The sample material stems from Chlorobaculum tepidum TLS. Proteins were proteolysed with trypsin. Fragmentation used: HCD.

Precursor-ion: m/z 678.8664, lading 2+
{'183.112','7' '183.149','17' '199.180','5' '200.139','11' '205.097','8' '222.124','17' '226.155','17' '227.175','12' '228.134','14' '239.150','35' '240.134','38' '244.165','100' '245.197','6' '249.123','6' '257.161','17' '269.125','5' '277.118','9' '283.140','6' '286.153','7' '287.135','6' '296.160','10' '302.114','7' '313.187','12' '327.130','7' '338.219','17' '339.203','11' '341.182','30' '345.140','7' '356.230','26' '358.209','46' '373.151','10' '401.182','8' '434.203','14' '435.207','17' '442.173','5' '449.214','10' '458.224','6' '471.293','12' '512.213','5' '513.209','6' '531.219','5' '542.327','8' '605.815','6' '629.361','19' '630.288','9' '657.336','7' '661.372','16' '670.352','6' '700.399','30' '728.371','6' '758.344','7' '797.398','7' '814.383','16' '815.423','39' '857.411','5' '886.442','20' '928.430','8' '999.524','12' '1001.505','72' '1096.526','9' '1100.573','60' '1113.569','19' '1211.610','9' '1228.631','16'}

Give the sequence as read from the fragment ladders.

Neutral precursor mass: 1355.718 Da, from m/z 678.8664 at charge 2+.

Reading from the C-terminal end, the y series starts at water plus a proton (19.018):
y2 244.165: +225.147 = tentatively K + P, order unknown
y3 358.209: +114.044 = N
y4 471.293: +113.084 = L/I
y5 542.327: +71.034 = A
y6 629.361: +87.034 = S
y7 700.399: +71.038 = A
y8 815.423: +115.024 = D
y9 1001.505: +186.082 = W
y10 1100.573: +99.068 = V
y11 1228.631: +128.058 = Q
From the final y ion to the full peptide (MH+): 128.09 = K

Series: b; read from: N-terminus; start: a proton (1.007):
b2 257.161: +256.154 = tentatively K + Q, order unknown
b3 356.230: +99.069 = V
b5 657.336: +301.106 = tentatively D + W, order unknown
b6 728.371: +71.035 = A
b8 886.442: +158.071 = tentatively A + S, or G + T, order unknown
b9 999.524: +113.082 = L/I
b10 1113.569: +114.045 = N
What remains between the final b ion and the whole peptide (MH+, less water)? 225.15 = tentatively K + P, order unknown

These steps get as far as KQVWDASALN[225.147 Da], leaving the gaps open. Any L could be I.

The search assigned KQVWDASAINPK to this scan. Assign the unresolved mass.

- PK: calculated 225.148, observed 225.147
The peptide's calculated mass is 1355.720 Da.

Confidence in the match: almost certain, 99%
Ions assigned: 244.165 = y(2), 1001.505 = y(9), 1100.573 = y(10), 358.209 = y(3), 815.423 = y(8), 240.134 = b(2)-17, 239.150 = b(2)-18, 700.399 = y(7), 341.182 = y(3)-17, 356.230 = b(3), 886.442 = b(8), 1113.569 = b(10), 629.361 = y(6), 435.207 = b(8)-17^2, 338.219 = b(3)-18, 226.155 = y(2)-18, 257.161 = b(2), 1228.631 = y(11), 228.134 = internal-QV, 471.293 = y(4), 999.524 = b(9), 200.139 = internal-QV-28, 339.203 = b(3)-17, 373.151 = internal-WDA, 1211.610 = y(11)-17, 542.327 = y(5), 401.182 = internal-VWD, 302.114 = internal-WD, 345.140 = internal-DASA, 286.153 = internal-VW, 797.398 = b(7)-18, 657.336 = b(5), 728.371 = b(6), 605.815 = b(11)^2, 670.352 = p-17^2